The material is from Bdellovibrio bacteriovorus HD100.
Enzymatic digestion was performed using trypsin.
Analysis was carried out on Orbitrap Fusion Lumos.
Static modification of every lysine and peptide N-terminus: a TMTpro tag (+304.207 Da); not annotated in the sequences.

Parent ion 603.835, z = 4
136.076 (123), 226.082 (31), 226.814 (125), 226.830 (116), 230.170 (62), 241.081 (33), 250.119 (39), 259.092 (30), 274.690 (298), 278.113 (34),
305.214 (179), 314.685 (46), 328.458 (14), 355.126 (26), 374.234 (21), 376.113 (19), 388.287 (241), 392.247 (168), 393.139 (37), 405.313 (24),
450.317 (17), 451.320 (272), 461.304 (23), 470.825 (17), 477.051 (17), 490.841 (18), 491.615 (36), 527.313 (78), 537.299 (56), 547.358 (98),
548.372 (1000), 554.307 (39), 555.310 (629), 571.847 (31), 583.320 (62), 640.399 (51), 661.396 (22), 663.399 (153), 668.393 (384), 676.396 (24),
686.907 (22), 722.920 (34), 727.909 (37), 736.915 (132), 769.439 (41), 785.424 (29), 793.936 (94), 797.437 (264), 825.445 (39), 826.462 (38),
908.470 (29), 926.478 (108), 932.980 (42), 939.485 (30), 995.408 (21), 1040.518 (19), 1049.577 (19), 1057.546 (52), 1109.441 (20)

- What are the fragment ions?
  imm Y at 136.076, EE-H2O internal at 241.081, NY-CO internal at 250.119, EE internal at 259.092, y2++ at 274.690, NY internal at 278.113, tag ion at 305.214, b1 at 392.247, NYD internal at 393.139, y1 at 451.320, a2 at 527.313, b2-H2O at 537.299, y2 at 548.372, b2 at 555.310, a3 at 640.399, NKN internal at 661.396, y3 at 663.399, b3 at 668.393, ENK internal at 676.396, y6++ at 686.907, b7-H2O++ at 727.909, b7++ at 736.915, a4 at 769.439, b8-NH3++ at 785.424, b8++ at 793.936, b4 at 797.437, KNYD internal at 825.445, y4 at 826.462, b5-H2O at 908.470, b5 at 926.478, b10++ at 932.980, b6 at 1040.518

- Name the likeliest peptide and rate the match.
  SYLEENKNYDPK
How sure: 0.99